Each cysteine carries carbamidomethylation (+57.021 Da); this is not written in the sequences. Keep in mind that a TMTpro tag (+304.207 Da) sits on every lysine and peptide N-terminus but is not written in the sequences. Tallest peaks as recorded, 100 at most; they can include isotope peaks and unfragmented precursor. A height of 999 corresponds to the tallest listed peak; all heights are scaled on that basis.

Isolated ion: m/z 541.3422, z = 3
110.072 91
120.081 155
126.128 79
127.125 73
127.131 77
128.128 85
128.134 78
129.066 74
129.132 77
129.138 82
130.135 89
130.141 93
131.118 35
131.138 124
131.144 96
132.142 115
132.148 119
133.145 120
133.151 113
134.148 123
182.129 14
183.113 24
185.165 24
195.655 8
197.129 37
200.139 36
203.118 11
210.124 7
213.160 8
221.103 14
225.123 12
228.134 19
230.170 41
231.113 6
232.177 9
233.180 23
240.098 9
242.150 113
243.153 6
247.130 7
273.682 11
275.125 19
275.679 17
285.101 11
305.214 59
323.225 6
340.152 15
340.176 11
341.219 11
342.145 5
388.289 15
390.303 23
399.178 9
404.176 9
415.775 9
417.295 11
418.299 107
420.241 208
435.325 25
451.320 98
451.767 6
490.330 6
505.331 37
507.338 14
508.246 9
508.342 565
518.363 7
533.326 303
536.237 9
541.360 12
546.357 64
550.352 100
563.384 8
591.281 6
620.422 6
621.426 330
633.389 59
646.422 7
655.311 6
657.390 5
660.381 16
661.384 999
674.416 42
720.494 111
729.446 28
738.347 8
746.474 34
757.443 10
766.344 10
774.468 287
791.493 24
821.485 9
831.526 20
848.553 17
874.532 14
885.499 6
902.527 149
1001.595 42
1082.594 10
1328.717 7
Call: DIQIQVLGK
Match confidence: confident
Explained intensity: 80% | Bonds covered: 8 of 8 | Protein match: Adenylyl cyclase-associated protein (CAP2, A0A9F5MYB6) | Protein positions: 427-435 | Protein's organism: Python bivittatus | Order not shown by the fragments: none
Annotated peaks: y1 at 451.320; y2 at 508.342; y3 at 621.426; y4 at 720.494; y5 at 848.553; b1 at 420.241; b2 at 533.326; b3 at 661.384; b4 at 774.468; b5 at 902.527; b6 at 1001.595; y2-H2O at 490.330; y5-NH3 at 831.526; b4-NH3 at 757.443; b5-NH3 at 885.499; a2 at 505.331; a3 at 633.389; a4 at 746.474; a5 at 874.532; int. VL-CO at 185.165; int. QV-CO at 200.139; int. VL at 213.160; int. QV at 228.134; int. IQ at 242.150; int. IQV at 341.219; cleaved tag at 305.214; reporter at 126.128; reporter at 127.125; reporter at 127.131; reporter at 128.128; reporter at 128.134; reporter at 129.132; reporter at 129.138; reporter at 130.135; reporter at 130.141; reporter at 131.138; reporter at 131.144; reporter at 132.142; reporter at 132.148; reporter at 133.145; reporter at 133.151; reporter at 134.148; int. IQ iso1 at 243.153

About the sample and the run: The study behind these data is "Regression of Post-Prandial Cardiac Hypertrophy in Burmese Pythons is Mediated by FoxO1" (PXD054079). Source species: Python bivittatus. Conditions of this sample: material: heart ventricle tissue; mixed: pooled feeding timepoints (TMT multiplex). The protein sample was treated with trypsin for digestion. The instrument in this experiment was Q Exactive HF-X. Fragment peaks have been charge-reduced to 1+ wherever their charge could be determined.